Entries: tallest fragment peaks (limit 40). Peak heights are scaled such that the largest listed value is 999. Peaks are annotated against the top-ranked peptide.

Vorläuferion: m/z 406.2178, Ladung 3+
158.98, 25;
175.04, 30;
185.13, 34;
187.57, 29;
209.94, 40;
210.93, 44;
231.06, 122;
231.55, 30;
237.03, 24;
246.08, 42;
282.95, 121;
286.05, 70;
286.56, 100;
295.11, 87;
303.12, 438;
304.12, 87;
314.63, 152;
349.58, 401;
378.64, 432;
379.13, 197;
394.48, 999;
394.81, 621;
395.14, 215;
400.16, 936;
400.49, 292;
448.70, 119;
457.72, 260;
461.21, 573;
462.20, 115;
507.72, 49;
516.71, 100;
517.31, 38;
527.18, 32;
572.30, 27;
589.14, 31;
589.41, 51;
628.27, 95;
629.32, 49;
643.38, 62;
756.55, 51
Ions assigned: {"y1 +R": 175.04, "y2 +A": 246.08, "y3 +G": 303.12, "y4++ +A": 187.57, "y5 +S": 461.21, "y5++": 231.06, "y6 +Q": 589.41, "y6++": 295.11, "y10++": 516.71, "b2 +AI": 185.13, "b6": 628.27, "b6++": 314.63, "b7++ +Q": 378.64, "b9++ +SA": 457.72, "y10-H2O++": 507.72, "b9-H2O++": 448.70, "precursor-H2O+++": 400.16, "y5 13C": 462.20, "b6 13C": 629.32}
ID: AIRESAQSAGAR 0.99
Modified residues: none | Mass error: -0.3 ppm | Explained intensity: 51% | Bonds covered: 7 of 11 | Protein match: Cell shape-determining protein MreB (mreB, A0A1E7YM53) | Protein's organism: Acidithiobacillus caldus | Neutral mass: 1215.632 Da | Order taken from the database: A1-I2, R3-A6

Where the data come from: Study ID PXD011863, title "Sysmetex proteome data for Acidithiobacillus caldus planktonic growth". Species of origin: Acidithiobacillus caldus. Part of a biomining project studying planktonic and mineral-attached (biofilm) cells of acidophilic bacteria during chalcopyrite bioleaching, alone or in combinations and inoculation orders. This dataset holds proteomes of planktonic Acidithiobacillus caldus cells. Enzyme: trypsin. Tandem mass spectra were obtained on LTQ Orbitrap Elite. The fragment scans are low resolution (about ±0.5 m/z).